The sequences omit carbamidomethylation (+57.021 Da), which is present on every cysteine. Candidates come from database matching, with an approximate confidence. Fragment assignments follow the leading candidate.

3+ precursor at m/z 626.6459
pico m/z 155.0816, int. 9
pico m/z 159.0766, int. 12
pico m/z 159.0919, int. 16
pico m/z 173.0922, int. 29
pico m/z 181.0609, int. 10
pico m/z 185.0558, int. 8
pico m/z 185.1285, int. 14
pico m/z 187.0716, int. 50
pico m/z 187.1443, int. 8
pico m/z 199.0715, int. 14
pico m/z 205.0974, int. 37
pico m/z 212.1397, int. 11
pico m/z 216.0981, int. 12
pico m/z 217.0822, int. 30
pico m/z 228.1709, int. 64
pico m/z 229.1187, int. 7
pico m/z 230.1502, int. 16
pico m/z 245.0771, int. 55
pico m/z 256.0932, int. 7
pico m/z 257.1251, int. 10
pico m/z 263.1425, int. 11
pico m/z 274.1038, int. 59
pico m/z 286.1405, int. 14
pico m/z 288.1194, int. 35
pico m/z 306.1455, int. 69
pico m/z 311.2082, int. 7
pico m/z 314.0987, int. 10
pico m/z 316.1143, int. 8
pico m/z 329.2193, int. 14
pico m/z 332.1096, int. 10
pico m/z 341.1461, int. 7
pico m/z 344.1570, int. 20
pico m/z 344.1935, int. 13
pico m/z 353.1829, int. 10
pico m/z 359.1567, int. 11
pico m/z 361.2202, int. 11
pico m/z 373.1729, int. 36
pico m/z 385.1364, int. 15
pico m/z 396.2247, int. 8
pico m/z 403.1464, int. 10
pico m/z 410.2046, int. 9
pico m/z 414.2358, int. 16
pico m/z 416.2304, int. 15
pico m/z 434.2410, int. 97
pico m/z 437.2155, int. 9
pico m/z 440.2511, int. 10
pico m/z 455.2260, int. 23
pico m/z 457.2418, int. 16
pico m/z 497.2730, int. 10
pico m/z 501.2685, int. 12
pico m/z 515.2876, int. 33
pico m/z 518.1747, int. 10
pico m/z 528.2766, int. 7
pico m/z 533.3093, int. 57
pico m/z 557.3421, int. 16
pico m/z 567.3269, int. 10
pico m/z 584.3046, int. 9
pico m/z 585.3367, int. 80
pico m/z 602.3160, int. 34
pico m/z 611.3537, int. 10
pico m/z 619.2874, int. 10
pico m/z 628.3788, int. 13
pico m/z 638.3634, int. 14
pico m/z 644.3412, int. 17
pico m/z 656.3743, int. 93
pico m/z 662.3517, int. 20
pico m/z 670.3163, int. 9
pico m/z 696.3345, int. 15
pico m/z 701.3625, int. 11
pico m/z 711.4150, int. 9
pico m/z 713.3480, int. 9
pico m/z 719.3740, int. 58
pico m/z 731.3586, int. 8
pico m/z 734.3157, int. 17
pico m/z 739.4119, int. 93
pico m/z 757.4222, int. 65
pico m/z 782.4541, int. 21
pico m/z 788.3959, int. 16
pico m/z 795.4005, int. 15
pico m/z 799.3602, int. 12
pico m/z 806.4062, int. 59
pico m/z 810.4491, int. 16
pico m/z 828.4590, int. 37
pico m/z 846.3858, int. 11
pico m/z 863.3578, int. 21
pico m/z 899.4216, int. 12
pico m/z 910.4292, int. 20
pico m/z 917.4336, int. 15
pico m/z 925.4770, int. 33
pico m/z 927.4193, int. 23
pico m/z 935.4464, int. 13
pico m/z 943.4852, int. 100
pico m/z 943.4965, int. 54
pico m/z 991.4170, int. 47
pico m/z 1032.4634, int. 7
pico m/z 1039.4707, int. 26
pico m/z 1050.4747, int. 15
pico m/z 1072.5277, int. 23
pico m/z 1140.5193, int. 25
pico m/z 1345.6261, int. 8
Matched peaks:
155.0816	AT-H2O internal
159.0766	AD-CO internal
159.0919	imm. W
173.0922	AT internal
185.1285	LA internal
187.0716	AD internal
199.0715	ES-H2O internal
205.0974	y1
212.1397	KT-H2O internal
216.0981	SQ internal
217.0822	ES internal
228.1709	VK internal
229.1187	EV internal
230.1502	KT internal
245.0771	DE internal
256.0932	ESG-H2O internal
257.1251	QQ internal
274.1038	ESG internal
286.1405	GEV internal
288.1194	TAD internal
306.1455	y2
311.2082	VKT-H2O internal
314.0987	DES-H2O internal
316.1143	ADE internal
329.2193	VKT internal
332.1096	DES internal
344.1570	SQQ internal
344.1935	b3
359.1567	ATAD internal
373.1729	SGEV internal
403.1464	ADES internal
414.2358	QLAT internal
416.2304	y3-H2O
434.2410	y3
455.2260	b4-NH3
457.2418	SQQL internal
533.3093	y4
557.3421	a5
567.3269	b5-H2O
585.3367	b5
628.3788	a6
638.3634	b6-H2O
644.3412	y5-H2O
656.3743	b6
662.3517	y5
701.3625	y6-H2O
719.3740	y6
739.4119	b7-H2O
757.4222	b7
788.3959	y7-H2O
806.4062	y7
810.4491	b8-H2O
828.4590	b8
917.4336	y8-H2O
925.4770	b9-H2O
935.4464	y8
943.4852	b9
1032.4634	y9-H2O
1050.4747	y9
1072.5277	b10
1345.6261	b13
Matches:
1. KSQQLATADESGEVKTW (confidence 99%)
Modifications: none
Precursor mass error: -0.4 ppm
Share of listed intensity explained: 75%
Bonds covered: 13 of 16
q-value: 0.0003
Protein match: WD repeat-containing protein 55 (3E324, G5EEZ4)
Protein positions: 109-125
Species: Caenorhabditis elegans
Stretches of unproven order: K1-Q3, Q4-L5

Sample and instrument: The sample derives from Caenorhabditis elegans. Sample details: strain: syp-4::ha(ie29); gfp::cosa-1(meIs8); genotype: HA-tagged SYP-4, GFP-tagged COSA-1; material: meiotic nuclei from germline; time: young adult (48 hours after L1); medium: peptone-enriched nematode growth medium with E. coli OP50; treatment: bait: anti-HA antibody (SYP-4::HA); extract: anti-HA immunoprecipitation, in-gel digestion. Enzyme: chymotrypsin.